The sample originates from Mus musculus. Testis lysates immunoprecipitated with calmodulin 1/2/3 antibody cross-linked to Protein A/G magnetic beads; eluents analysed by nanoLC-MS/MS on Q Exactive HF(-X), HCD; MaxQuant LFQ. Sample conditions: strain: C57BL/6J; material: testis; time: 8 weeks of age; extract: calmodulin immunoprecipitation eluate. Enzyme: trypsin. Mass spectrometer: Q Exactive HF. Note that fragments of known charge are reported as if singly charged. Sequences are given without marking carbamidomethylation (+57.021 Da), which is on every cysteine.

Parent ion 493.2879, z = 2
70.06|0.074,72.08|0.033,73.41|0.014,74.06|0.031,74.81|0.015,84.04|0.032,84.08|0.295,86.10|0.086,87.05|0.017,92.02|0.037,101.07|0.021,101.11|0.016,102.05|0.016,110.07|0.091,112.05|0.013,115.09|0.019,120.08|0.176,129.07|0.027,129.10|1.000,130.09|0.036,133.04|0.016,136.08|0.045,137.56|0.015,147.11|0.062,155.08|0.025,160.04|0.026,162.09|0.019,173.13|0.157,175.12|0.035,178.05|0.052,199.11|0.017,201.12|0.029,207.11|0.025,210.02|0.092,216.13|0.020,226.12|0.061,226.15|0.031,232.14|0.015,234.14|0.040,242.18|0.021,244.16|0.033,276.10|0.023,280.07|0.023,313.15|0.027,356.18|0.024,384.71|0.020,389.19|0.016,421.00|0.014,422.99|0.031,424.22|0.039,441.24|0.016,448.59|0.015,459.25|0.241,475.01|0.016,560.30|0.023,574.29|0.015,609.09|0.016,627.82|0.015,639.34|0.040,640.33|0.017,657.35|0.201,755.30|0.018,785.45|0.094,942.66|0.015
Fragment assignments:
- y1-H2O, 129.10
- immonium K-NH3, 84.08
- y4, 459.25
- y6, 657.35
- a2, 173.13
- y7, 785.45
- immonium L/I, 86.10
- immonium P, 70.06
- y1, 147.11
- y2, 234.14
- y6-H2O, 639.34
- int PTPQ, 424.22
- y1-NH3, 130.09
- immonium Q-NH3, 84.04
- immonium T, 74.06
- b2, 201.12
- int PQS, 313.15
- y5, 560.30
- immonium Q, 101.07
- y2-H2O, 216.13
- y7-NH3++, 384.71
- y6-NH3, 640.33
- immonium K, 101.11
Top hit: SLKPTPQSK (prob. 0.99)
PTMs: none; Backbone bonds with an ion: 6 of 8; Observed mass: 984.561 Da